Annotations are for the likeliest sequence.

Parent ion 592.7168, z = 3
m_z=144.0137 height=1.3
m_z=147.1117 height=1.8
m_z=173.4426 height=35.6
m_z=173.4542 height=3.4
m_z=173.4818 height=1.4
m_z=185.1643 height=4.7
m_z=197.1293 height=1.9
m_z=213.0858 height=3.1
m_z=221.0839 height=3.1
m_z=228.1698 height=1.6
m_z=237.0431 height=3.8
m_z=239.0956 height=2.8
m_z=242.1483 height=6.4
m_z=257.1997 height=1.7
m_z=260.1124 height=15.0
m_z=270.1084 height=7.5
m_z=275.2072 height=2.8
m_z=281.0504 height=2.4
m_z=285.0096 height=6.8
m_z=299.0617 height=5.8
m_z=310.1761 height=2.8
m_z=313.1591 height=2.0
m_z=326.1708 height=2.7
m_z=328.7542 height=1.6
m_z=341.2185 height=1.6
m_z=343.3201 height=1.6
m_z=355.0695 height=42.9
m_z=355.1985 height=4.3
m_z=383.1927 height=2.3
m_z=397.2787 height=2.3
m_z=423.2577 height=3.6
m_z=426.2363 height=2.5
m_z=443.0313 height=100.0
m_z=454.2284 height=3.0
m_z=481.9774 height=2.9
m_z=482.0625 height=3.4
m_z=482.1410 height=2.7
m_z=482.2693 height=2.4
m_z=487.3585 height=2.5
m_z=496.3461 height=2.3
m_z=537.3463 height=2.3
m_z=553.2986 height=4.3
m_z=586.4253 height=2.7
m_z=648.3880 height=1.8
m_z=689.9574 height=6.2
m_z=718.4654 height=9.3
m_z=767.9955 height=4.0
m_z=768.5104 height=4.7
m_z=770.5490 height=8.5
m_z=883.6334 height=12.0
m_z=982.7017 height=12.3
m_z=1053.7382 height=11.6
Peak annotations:
  147.1117 y1 +K
  275.2072 y2 +K
  487.3585 y4 +IV
  586.4253 y5 +V
  770.5490 y7 +AL
  883.6334 y8 +L
  982.7017 y9 +V
  1053.7382 y10 +A
  689.9574 y13²⁺ +PDL
  718.4654 y14²⁺ +G
  767.9955 y15²⁺ +V
  242.1483 b3 +GAI
  341.2185 b4 +V
  270.1084 internal-GPD
  326.1708 internal-PDL
  383.1927 internal-GPDL
  397.2787 internal-LAVL
Ranking:
- GAIVGPDLAVLALVIVKK, very high
Modifications: none; Elemental formula: C84H150N20O21; Bonds covered: 11 of 17; From protein: Small ribosomal subunit protein eS6A (RPS6A, P0CX37); Residues: 99-116; Protein's organism: Saccharomyces cerevisiae; Measured neutral mass: 1775.129 Da; Order not shown by the fragments: G1-I3, P6-L8, A12-L13, I15-V16

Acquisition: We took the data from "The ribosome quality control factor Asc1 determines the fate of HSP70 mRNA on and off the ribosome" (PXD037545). The sample material stems from Saccharomyces cerevisiae. Sample details: strain: BY4741; material: cell lysate; genotype: Asc1-3xFLAG tagged; treatment: heat shock 42°C; time: 1 h; medium: YPD; extract: anti-FLAG immunoprecipitation. Cleavage enzyme: trypsin. The data come from Orbitrap Fusion.